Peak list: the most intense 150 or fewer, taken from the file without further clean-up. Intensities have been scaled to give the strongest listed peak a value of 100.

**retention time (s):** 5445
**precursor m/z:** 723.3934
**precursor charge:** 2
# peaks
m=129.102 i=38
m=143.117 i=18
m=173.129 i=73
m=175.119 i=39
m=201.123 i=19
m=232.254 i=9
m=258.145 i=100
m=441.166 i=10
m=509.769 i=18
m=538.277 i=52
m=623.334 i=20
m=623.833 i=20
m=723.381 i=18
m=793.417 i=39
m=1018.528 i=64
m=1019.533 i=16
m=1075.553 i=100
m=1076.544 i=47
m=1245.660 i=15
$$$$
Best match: SLGLGPQFDEVKR
How sure: 0.99
Elemental formula: C64H104N18O20
Calculated mass: 1444.7674 Da
Precursor error: +3.3 ppm
Protein's organism: Caenorhabditis elegans
Precursor neutral mass: 1444.772 Da
Specificity: one end was not made by the enzyme
Fragment matches:
y9	1075.553
b3	258.145
a2	173.129
y8	1018.528
y9++	538.277
y1	175.119
y6	793.417
y11++	623.334
y11++ iso1	623.833
b2	201.123
y8++	509.769
y8 iso1	1019.533
y11	1245.660

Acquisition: Sample origin: Caenorhabditis elegans. The enzyme used for digestion was trypsin. The instrument in this experiment was Q Exactive HF; ions were fragmented by HCD.